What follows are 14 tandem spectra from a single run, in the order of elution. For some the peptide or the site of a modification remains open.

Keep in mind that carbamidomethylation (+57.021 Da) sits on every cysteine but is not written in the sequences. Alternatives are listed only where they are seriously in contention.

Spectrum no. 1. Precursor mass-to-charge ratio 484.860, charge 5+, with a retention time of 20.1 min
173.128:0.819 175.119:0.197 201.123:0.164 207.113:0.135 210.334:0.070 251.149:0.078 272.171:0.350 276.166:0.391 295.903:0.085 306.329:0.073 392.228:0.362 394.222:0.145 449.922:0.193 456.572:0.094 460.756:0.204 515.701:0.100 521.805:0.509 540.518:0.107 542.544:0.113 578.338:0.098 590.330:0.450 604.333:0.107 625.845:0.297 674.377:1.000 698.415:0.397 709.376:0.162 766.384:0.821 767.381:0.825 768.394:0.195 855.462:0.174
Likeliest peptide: FSECHLAKVPAHAVITRPETR isolated at M+1
Match confidence: 90%
Formula: C106H171N33O30S | Cleavages seen: 6 of 20
Annotation: 175.119 [y1+ +R], 276.166 [y2+ +T], 521.805 [y9++], 590.330 [y10++ +H], 625.845 [y11++ +A], 674.377 [y12++ +P], 449.922 [y12+++], 855.462 [y7-NH3+], 207.113 [a2+]

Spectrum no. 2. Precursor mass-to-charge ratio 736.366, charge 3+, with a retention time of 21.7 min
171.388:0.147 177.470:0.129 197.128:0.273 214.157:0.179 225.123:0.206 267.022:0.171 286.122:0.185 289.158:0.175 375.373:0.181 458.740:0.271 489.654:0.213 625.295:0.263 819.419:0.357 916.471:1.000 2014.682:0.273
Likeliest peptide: QLTGQDYKPGMAPPASSTTQK isolated at M+1
Match confidence: 60%
Annotation: 819.419 [y8+], 916.471 [y9+ +P], 458.740 [y9++], 225.123 [b2-NH3+], 625.295 [b6-H2O+], 214.157 [a2+], 286.122 [internal-PGM]

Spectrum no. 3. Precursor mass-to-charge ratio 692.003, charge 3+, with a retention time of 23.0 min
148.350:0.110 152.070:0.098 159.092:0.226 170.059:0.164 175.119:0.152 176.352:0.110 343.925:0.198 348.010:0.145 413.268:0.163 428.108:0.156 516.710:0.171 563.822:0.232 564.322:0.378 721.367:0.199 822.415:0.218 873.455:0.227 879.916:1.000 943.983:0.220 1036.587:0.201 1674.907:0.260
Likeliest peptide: WKDSDEADLVPAREANTR isolated at M+1
Match confidence: 90%
Formula: C87H137N27O32 | Cleavages seen: 5 of 17
Annotation: 175.119 [y1+ +R], 563.822 [y10++], 721.367 [y13++ +EAD], 822.415 [y15++ +SD], 879.916 [y16++ +D], 159.092 [W immonium], 564.322 [y10++ 13C]

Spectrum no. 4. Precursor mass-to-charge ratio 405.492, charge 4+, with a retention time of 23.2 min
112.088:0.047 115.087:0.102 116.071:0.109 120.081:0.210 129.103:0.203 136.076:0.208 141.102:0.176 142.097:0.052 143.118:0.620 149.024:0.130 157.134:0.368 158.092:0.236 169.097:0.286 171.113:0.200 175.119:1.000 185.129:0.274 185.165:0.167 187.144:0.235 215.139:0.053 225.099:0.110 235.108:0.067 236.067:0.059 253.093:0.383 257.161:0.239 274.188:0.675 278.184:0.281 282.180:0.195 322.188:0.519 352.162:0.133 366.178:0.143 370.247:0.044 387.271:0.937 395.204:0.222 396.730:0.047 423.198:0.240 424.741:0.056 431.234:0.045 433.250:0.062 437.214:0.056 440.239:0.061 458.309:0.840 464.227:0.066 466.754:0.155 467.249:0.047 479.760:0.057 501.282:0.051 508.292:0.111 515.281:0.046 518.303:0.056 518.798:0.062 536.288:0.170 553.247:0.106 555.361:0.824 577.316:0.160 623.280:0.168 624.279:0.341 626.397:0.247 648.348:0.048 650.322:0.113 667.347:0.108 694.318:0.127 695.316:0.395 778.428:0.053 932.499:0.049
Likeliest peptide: AVDHINKTIAPALVR isolated at M+1
Match confidence: 99%
Formula: C72H124N22O20 | Cleavages seen: 12 of 14
Annotation: 175.119 [y1+ +R], 274.188 [y2+ +V], 387.271 [y3+ +L], 458.309 [y4+ +A], 555.361 [y5+ +P], 278.184 [y5++], 626.397 [y6+ +A], 370.247 [y7++ +I], 171.113 [b2+ +AV], 423.198 [b4+ +DH], 536.288 [b5+ +I], 650.322 [b6+ +N], 778.428 [b7+ +K], 440.239 [b8++ +T], 158.092 [y1-NH3+], 257.161 [y2-NH3+], 431.234 [b8-H2O++], 143.118 [a2+], 395.204 [a4+], 508.292 [a5+], 141.102 [internal-AP-CO], 157.134 [internal-IA-CO], 169.097 [internal-AP], 185.129 [internal-IA], 187.144 [internal-TI-CO], 215.139 [internal-TI], 225.099 [internal-DH-CO], 253.093 [internal-DH], 282.180 [internal-IAP], 352.162 [internal-VDH], 366.178 [internal-DHI], 112.088 [R-NH3 immonium]

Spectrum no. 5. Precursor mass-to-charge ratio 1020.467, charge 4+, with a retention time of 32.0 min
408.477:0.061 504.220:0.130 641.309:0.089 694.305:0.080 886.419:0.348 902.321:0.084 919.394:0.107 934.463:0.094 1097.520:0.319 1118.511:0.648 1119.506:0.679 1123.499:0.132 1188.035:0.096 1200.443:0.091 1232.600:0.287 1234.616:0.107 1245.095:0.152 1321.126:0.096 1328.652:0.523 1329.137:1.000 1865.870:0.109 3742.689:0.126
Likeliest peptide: TCKNPSGTCSSQIPALEGCYPKCPSAKPYLEESTMK isolated at M+2
Match confidence: 55%
Annotation: 1097.520 [y9+], 1865.870 [y16+], 1123.499 [y19++ +GCY], 1188.035 [y20++ +E], 1328.652 [y23++ +PAL], 504.220 [b4+], 1118.511 [b30+++], 641.309 [internal-PKCPSA]

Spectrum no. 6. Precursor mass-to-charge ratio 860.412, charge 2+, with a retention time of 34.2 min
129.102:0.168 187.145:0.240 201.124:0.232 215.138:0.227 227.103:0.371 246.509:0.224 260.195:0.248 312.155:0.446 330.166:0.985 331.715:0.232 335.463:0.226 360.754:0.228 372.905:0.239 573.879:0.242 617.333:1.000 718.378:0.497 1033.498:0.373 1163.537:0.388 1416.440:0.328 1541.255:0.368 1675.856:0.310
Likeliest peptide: ITDINEGEETPEMLK isolated at M+1
Match confidence: 90%
Formula: C72H119N17O29S | Cleavages seen: 6 of 14
Annotation: 260.195 [y2+ +LK], 617.333 [y5+ +PEM], 718.378 [y6+ +T], 1033.498 [y9+ +GEE], 215.138 [b2+ +IT], 330.166 [b3+ +D], 129.102 [y1-H2O+], 312.155 [b3-H2O+], 187.145 [a2+], 227.103 [internal-PE]

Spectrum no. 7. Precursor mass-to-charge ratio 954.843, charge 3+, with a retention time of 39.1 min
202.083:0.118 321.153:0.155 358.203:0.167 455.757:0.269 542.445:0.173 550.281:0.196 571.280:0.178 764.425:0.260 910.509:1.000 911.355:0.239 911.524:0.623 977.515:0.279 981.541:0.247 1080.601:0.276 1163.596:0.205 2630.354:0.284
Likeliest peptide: AAVAWEAGKPLSIEEVEVAPPKANEVR isolated at M+2
Match confidence: 60%
Annotation: 910.509 [y8+], 455.757 [y8++], 981.541 [y9+ +A], 1080.601 [y10+ +V], 571.280 [y5-NH3+]

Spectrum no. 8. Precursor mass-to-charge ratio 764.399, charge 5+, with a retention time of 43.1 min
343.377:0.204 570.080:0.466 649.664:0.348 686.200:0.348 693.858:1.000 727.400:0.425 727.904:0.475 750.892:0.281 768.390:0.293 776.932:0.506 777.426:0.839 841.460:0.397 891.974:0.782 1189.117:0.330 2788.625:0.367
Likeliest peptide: AAIAAGYKHIDGAFIYQNETEVGEGIHAMVKEGVVK isolated at M+2
Match confidence: 55%
Annotation: 727.400 [y14++], 776.932 [y15++ +V], 841.460 [y16++ +E], 891.974 [y17++ +T], 693.858 [b14++], 727.904 [y14++ 13C]

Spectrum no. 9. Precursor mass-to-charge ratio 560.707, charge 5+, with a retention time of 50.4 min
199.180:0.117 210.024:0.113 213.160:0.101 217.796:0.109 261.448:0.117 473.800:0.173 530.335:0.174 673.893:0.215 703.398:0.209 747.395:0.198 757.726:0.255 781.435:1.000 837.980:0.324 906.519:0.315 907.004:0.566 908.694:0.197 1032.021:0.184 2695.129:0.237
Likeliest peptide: IVGAWDSEKHISQGTEILIEFIRR isolated at M+2
Match confidence: 90%
Formula: C126H201N35O37 | Cleavages seen: 7 of 23
Annotation: 473.800 [y7++], 530.335 [y8++ +I], 673.893 [y11++ +GTE], 781.435 [y13++ +SQ], 837.980 [y14++ +I], 906.519 [y15++ +H], 213.160 [b2+ +IV], 703.398 [y5-NH3+]

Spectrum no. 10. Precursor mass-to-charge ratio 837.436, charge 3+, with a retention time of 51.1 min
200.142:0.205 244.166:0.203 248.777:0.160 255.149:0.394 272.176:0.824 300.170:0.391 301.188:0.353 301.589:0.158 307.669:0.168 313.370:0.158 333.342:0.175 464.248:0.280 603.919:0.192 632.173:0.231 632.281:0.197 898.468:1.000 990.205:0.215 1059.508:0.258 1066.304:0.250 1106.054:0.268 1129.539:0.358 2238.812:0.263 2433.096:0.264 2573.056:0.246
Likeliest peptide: WLLSLREPVSAQACFSSLYGPK isolated at M+1
Match confidence: 90%
Formula: C115H177N29O32S | Cleavages seen: 6 of 21
Annotation: 244.166 [y2+ +PK], 301.188 [y3+ +G], 464.248 [y4+ +Y], 898.468 [y8+], 1129.539 [y10+ +AC], 300.170 [b2+ +WL], 272.176 [a2+]

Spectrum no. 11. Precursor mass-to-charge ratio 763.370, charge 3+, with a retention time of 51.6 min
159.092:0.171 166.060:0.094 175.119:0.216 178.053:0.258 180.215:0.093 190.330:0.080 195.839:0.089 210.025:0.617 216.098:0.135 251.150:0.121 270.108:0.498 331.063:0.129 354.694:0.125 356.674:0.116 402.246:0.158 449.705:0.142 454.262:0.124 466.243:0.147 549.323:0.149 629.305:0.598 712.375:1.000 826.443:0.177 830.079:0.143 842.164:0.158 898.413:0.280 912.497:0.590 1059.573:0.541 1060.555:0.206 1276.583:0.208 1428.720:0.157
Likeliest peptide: LHSQYPGDIGCFSIYFLNR isolated at M+1
Match confidence: 99%
Formula: C105H151N27O29S | Cleavages seen: 10 of 18
Annotation: 175.119 [y1+ +R], 402.246 [y3+ +LN], 549.323 [y4+ +F], 712.375 [y5+ +Y], 912.497 [y7+ +SI], 1059.573 [y8+ +F], 251.150 [b2+ +LH], 466.243 [b4+ +SQ], 629.305 [b5+ +Y], 898.413 [b8+ +PGD], 449.705 [b8++], 216.098 [internal-SQ], 270.108 [internal-PGD]

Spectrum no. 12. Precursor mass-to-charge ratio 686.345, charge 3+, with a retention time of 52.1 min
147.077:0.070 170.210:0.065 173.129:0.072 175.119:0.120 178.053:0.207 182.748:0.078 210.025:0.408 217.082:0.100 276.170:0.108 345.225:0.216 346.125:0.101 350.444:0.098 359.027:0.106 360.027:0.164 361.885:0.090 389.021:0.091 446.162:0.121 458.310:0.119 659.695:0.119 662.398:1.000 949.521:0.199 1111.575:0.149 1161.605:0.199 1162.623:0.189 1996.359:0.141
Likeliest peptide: SSSEEFKVPDGMVGFIIGR isolated at M+2
Match confidence: 90%
Formula: C91H143N23O29S | Cleavages seen: 6 of 18
Annotation: 175.119 [y1+ +R], 345.225 [y3+ +IG], 458.310 [y4+ +I], 662.398 [y6+ +GF], 949.521 [y9+ +GMV], 1161.605 [y11+ +PD], 147.077 [a2+], 217.082 [internal-SE], 276.170 [internal-FK], 346.125 [internal-SEE]

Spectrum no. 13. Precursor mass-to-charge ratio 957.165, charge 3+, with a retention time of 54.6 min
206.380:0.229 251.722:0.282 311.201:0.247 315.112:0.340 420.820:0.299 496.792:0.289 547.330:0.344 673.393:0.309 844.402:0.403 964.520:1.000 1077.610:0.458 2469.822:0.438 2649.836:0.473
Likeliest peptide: ATCVFGQLPKLEDGGFALYQSNAILR isolated at M+1
Match confidence: 60%
Annotation: 673.393 [y6+], 964.520 [y8+ +YQ], 1077.610 [y9+ +L], 315.112 [b3-H2O+]

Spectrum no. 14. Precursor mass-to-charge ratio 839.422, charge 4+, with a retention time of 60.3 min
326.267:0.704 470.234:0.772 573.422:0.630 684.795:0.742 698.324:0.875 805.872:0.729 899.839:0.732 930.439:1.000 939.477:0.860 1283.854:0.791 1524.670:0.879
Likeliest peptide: SRPQNDLQNVTLQPGDFVVHIINMDWGMK isolated at M+2
Match confidence: 30%
Annotation: 698.324 [b6+], 939.477 [b8+ +LQ], 470.234 [b8++]

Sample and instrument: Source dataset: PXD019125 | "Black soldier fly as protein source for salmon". Biological source: Salmo salar. Recorded for this sample: material: skin mucus; time: 7 weeks of feeding. Digested with trypsin. The mass spectrometer used was Q Exactive, with HCD as the fragmentation method.